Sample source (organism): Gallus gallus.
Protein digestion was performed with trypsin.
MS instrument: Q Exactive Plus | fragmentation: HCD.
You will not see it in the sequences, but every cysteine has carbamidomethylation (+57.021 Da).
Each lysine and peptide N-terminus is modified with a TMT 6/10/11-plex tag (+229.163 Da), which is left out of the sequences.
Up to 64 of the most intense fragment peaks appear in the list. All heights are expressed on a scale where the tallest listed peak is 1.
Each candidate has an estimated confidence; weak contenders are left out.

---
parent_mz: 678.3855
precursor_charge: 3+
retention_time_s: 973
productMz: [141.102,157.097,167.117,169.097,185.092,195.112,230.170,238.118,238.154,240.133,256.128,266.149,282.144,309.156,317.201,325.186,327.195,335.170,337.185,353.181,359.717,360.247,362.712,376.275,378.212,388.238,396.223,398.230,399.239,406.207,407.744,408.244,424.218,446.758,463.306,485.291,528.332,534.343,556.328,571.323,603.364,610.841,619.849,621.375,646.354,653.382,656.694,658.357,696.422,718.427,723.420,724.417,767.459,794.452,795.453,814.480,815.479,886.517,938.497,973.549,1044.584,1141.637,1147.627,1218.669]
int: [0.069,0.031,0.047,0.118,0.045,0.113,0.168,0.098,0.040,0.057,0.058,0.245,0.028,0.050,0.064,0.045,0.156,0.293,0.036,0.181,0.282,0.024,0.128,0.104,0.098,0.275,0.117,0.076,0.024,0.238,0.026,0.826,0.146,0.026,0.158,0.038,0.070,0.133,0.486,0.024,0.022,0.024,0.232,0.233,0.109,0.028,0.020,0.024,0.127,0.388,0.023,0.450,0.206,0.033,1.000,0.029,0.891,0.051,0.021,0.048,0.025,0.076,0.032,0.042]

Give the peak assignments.
| m/z | ion |
|---|---|
| 376.275 | y1 |
| 463.306 | y2 |
| 534.343 | y3 |
| 621.375 | y4 |
| 718.427 | y5 |
| 359.717 | y5^2 |
| 815.479 | y6 |
| 408.244 | y6^2 |
| 886.517 | y7 |
| 973.549 | y8 |
| 1044.584 | y9 |
| 1141.637 | y10 |
| 571.323 | y10^2 |
| 619.849 | y11^2 |
| 317.201 | b1 |
| 388.238 | b2 |
| 485.291 | b3 |
| 556.328 | b4 |
| 653.382 | b5 |
| 724.417 | b6 |
| 795.453 | b7 |
| 1147.627 | b11 |
| 1218.669 | b12 |
| 603.364 | y4-H2O |
| 399.239 | y6-H2O^2 |
| 610.841 | y11-H2O^2 |
| 360.247 | a2 |
| 528.332 | a4 |
| 696.422 | a6 |
| 767.459 | a7 |
| 141.102 | int. AP-CO |
| 157.097 | int. PS-CO |
| 167.117 | int. PP-CO |
| 169.097 | int. AP |
| 185.092 | int. PS |
| 195.112 | int. PP |
| 238.118 | int. PAS-H2O |
| 240.133 | int. APA |
| 256.128 | int. PAS |
| 266.149 | int. PAP |
| 282.144 | int. PPS |
| 337.185 | int. APAP |
| 353.181 | int. PPAS |
| 424.218 | int. PPASA |
| 230.170 | tag ion |

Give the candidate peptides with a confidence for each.
SAPAPAAPPASAPPSASK
Estimated confidence: 99%

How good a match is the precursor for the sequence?
Taking 678.3859 as the calculated m/z, the error equals -0.6 ppm.

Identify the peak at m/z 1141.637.
That's y10 at m/z 1141.637, in other words the last 10 residues (PASAPPSASK), charge 1+.